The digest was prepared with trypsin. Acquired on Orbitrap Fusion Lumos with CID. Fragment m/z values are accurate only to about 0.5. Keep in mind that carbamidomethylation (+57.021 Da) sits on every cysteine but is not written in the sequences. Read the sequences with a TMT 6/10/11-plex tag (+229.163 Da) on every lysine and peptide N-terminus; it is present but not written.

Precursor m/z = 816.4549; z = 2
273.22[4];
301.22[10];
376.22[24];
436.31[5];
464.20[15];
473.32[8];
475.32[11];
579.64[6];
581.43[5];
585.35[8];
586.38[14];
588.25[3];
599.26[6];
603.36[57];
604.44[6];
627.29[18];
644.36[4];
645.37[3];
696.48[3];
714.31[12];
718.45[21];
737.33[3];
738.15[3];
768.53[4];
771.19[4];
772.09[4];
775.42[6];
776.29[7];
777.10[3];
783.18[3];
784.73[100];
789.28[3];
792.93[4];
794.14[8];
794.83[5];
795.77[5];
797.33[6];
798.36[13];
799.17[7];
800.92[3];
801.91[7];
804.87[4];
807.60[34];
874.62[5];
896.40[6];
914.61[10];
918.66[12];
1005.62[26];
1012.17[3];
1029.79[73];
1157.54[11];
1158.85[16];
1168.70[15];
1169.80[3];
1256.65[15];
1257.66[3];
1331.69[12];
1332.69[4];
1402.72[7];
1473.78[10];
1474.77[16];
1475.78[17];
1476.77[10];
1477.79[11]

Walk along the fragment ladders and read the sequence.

The precursor ion (m/z 816.4549, charge 2+) has a neutral mass of 1630.895 Da.

y ions: C-terminus first, starting mass water plus a proton (19.018):
y1 376.22: +357.20 = K(+229.16)
y2 475.32: +99.10 = V
y3 603.36: +128.04 = Q
y4 718.45: +115.09 = D
y6 918.66: +200.21 = a mass that would fit A + E, or L/I + S, or T + V
y7 1005.62: +86.96 = S
y8 1168.70: +163.08 = Y
y9 1331.69: +162.99 = Y
From the last y ion to the whole peptide (MH+): 300.21 = A with the terminal +229.16

b-ion series, N-terminus onward, starting at 1.007 (a proton):
b1 301.22: +300.21 = A with the terminal +229.16
b2 464.20: +162.98 = Y
b3 627.29: +163.09 = Y
b4 714.31: +87.02 = S
b6 914.61: +200.30 = a mass that would fit A + E, or L/I + S, or T + V
b8 1157.54: +242.93 = a mass that would fit D + Q, or E + N, or G + W, or R + S
b9 1256.65: +99.11 = V
From the last b ion to the whole peptide (MH+ - H2O): 357.24 = K(+229.16)

Reading, N- to C-terminus: AYYS(200.30 Da)DQVK (unresolved stretches are given as masses).

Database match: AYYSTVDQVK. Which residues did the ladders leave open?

200.30: TV, 200.116 by calculation
The whole peptide comes to 1630.897 Da, against 1630.895 measured.

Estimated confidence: 0.99
Peak identities:
273.22	a1
301.22	b1
376.22	y1
436.31	a2
464.20	b2
475.32	y2
585.35	y3-H2O
586.38	y3-NH3
599.26	a3
603.36	y3
604.44	y3 iso1
627.29	b3
696.48	b4-H2O
714.31	b4
718.45	y4
797.33	b5-H2O
807.60	prec-H2O 2+
896.40	b6-H2O
914.61	b6
918.66	y6
1005.62	y7
1157.54	b8
1168.70	y8
1169.80	y8 iso1
1256.65	b9
1257.66	b9 iso1
1331.69	y9
1332.69	y9 iso1